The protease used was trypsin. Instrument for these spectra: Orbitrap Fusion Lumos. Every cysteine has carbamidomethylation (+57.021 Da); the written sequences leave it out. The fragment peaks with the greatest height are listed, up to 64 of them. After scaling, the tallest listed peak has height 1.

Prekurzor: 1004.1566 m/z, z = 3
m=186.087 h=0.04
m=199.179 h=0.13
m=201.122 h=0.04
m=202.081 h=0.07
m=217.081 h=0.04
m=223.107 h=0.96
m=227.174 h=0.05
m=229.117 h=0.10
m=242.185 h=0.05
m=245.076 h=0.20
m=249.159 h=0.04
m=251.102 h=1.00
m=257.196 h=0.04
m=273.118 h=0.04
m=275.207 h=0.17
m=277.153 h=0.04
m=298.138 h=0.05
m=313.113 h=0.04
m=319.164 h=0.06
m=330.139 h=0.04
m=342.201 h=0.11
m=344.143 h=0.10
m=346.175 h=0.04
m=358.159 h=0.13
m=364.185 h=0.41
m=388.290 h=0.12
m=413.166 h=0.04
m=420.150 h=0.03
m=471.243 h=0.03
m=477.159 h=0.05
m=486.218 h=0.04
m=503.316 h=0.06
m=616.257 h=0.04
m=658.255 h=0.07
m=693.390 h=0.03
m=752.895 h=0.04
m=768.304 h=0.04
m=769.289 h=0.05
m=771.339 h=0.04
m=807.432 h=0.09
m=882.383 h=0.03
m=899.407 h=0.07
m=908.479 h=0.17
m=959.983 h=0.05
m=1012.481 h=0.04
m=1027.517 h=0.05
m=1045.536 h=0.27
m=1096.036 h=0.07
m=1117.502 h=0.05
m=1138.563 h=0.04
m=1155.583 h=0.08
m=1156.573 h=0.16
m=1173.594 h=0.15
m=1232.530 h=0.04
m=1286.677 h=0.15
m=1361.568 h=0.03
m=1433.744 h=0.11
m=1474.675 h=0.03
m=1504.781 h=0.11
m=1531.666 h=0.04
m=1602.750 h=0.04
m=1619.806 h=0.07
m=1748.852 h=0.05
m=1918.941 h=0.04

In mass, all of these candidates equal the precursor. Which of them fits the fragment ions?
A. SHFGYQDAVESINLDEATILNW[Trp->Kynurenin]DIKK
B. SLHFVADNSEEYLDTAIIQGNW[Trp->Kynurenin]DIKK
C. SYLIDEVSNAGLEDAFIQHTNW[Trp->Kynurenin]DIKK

Candidate C: SYLIDEVSNAGLEDAFIQHTNW[Trp->Kynurenin]DIKK. Matched b and y fragment ions: 5 for A, 6 for B and 19 for C.

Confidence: 0.90
Fragment assignments:
* 275.21 = y2
* 388.29 = y3
* 503.32 = y4
* 693.39 = y5
* 807.43 = y6
* 908.48 = y7
* 1045.54 = y8
* 1173.59 = y9
* 1286.68 = y10
* 1433.74 = y11
* 1504.78 = y12
* 752.90 = y12^2
* 1619.81 = y13
* 1748.85 = y14
* 1918.94 = y16
* 959.98 = y16^2
* 1096.04 = y19^2
* 251.10 = b2
* 364.19 = b3
* 257.20 = y2-H2O
* 1027.52 = y8-H2O
* 1155.58 = y9-H2O
* 1156.57 = y9-NH3
* 346.18 = b3-H2O
* 223.11 = a2
* 186.09 = int(NA)
* 199.18 = int(LI-CO)
* 201.12 = int(ID-CO)
* 202.08 = int(SN)
* 217.08 = int(DE-CO)
* 227.17 = int(LI)
* 229.12 = int(ID)
* 242.19 = int(IK)
* 245.08 = int(DE)
* 249.16 = int(YL-CO)
* 273.12 = int(SNA)
* 277.15 = int(YL)
* 330.14 = int(SNAG)
* 342.20 = int(LID)
* 344.14 = int(DEV)
* 358.16 = int(IDE)
* 420.15 = int(NW[Trp->Kynurenin]D)
* 471.24 = int(LIDE)